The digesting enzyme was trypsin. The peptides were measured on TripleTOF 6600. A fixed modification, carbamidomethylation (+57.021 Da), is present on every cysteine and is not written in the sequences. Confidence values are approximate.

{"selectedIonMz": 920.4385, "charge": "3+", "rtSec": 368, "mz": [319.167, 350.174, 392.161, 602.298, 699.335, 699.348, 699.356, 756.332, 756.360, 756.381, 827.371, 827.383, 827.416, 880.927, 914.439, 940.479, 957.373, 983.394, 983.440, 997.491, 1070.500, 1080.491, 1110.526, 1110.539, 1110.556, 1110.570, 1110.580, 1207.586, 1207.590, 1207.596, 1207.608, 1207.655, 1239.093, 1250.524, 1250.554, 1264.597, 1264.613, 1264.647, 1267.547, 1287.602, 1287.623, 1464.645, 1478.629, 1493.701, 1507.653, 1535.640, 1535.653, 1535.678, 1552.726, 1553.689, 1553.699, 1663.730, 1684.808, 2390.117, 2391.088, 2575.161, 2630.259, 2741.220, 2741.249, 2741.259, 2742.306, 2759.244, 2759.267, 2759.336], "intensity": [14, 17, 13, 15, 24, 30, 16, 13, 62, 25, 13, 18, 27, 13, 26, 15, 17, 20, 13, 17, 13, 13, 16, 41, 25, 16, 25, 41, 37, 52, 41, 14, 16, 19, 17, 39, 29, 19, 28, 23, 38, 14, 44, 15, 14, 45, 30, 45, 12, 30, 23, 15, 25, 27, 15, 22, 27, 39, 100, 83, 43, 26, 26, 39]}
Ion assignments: 319.167: y(3) | 602.298: y(6) | 699.348: y(7) | 350.174: y(7)++ | 756.360: y(8) | 827.416: y(9) | 940.479: y(10) | 997.491: y(11) | 1110.556: y(12) | 1207.608: y(13) | 1264.613: y(14) | 2390.117: y(26) | 1239.093: y(27)++ | 1287.602: y(28)++ | 1267.547: b(14) | 1264.597: b(28)++ | 1080.491: b(12)-NH3 | 1250.554: b(14)-NH3 | 1478.629: b(16)-NH3 | 1535.653: b(17)-NH3 | 1070.500: b(24)-H2O++ | 914.439: p-H2O+++ | 2759.267: p
Possible identities:
1. QGPSGASGERGP[+15.9949]P[+15.9949]GPMGPP[+15.9949]GLAGPPGESGR (weak)
2. QGPSGASGERGPP[+15.9949]GP[+15.9949]MGPP[+15.9949]GLAGPPGESGR (very weak)
3. QGP[+15.9949]SGASGERGPP[+15.9949]GPMGPP[+15.9949]GLAGPPGESGR (very weak)
Measured neutral mass: 2758.294 Da